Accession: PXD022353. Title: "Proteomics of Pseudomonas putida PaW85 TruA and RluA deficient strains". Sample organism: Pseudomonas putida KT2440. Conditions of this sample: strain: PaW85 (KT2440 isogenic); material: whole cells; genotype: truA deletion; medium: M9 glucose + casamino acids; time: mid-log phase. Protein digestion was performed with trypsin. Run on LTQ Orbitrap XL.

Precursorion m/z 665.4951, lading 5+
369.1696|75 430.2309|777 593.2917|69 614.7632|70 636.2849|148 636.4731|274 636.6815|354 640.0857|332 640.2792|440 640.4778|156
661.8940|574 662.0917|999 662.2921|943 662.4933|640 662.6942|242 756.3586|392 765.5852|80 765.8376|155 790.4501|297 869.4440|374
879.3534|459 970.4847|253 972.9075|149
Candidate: GAHAREDFEDRDDENWLC[+57.0215]HTLYYPGEK, good
Elemental formula: C144H203N41O49S
Precursor error: +0.5 ppm
Cleavages seen: 7 of 26
Species: Pseudomonas putida
Residues whose order the peaks leave open: G1-D7, F8-N15, W16-H19, P24-K27
Peak labels:
y(4) 430.2309
y(5) 593.2917
y(6) 756.3586
y(7) 869.4440
y(8) 970.4847
b(7)(2+) 369.1696
b(15)(2+) 879.3534
precursor-H2O(5+) 661.8940
precursor-NH3(5+) 662.0917
precursor-NH3(5+) 13C 662.2921
precursor-NH3(5+) 13C2 662.4933
precursor-NH3(5+) 13C3 662.6942